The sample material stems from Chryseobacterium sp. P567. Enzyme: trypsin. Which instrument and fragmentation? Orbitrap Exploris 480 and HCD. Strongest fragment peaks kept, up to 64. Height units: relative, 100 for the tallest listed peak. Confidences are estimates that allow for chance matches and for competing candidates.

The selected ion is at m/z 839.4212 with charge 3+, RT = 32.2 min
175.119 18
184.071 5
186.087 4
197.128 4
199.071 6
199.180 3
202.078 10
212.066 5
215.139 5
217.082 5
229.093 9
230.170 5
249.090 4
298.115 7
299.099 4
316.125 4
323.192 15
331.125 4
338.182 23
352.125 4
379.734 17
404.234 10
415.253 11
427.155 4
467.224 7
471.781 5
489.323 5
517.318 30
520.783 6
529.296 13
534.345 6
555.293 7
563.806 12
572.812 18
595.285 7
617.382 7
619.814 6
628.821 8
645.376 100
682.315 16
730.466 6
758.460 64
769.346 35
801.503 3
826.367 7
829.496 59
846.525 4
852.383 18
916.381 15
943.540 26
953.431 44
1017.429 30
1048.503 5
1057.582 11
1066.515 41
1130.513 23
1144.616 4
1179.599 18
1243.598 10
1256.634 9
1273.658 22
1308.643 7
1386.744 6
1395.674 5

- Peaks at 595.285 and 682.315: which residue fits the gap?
  The gap equals 87.030 and corresponds to serine (S), which has a residue mass of 87.032.

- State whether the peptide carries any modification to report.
  Affirmative: a TMT 6/10/11-plex tag on the N-terminus and oxidation on M14.

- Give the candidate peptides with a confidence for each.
  (+229.16)-SSLQLANNSEILTM(+15.99)SSQEYR (high, 99%)

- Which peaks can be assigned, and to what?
  b4 645.38; b5 758.46; b6 829.50; y8-CH4SO 953.43; y9-CH4SO 1066.52; y6 769.35; b3 517.32; y8 1017.43; b7 943.54; y2 338.18; y9 1130.51; b10 1273.66; y7-CH4SO 852.38; y10-CH4SO 1179.60; y1 175.12; y5 682.32; y7 916.38; b8 1057.58; b2 404.23; y10 1243.60; internal-NN 229.09; b10-NH3 1256.63; internal-NNS-H2O 298.12; y11-CH4SO 1308.64; a4 617.38; y3 467.22; y4 595.29; a5 730.47; internal-SE-H2O 199.07; b11 1386.74; internal-SE 217.08; y12-CH4SO 1395.67; internal-LT 215.14; a3 489.32; intact tag 230.17; y18-NH3++ 1048.50; internal-AN 186.09; internal-NNS 316.13; internal-NSE 331.13; internal-TM(+15.99) 249.09; b9 1144.62; internal-LT-H2O 197.13; a6 801.50

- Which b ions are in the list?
  b2, b3, b4, b5, b6, b7, b8, b9, b10 and b11.

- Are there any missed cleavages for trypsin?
  The peptide contains none.

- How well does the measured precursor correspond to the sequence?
  Since the calculated m/z is 839.4215, the error works out to -0.4 ppm.

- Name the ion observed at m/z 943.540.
  The peak at m/z 943.540 is b7: the first 7 residues (SSLQLAN), charge 1+.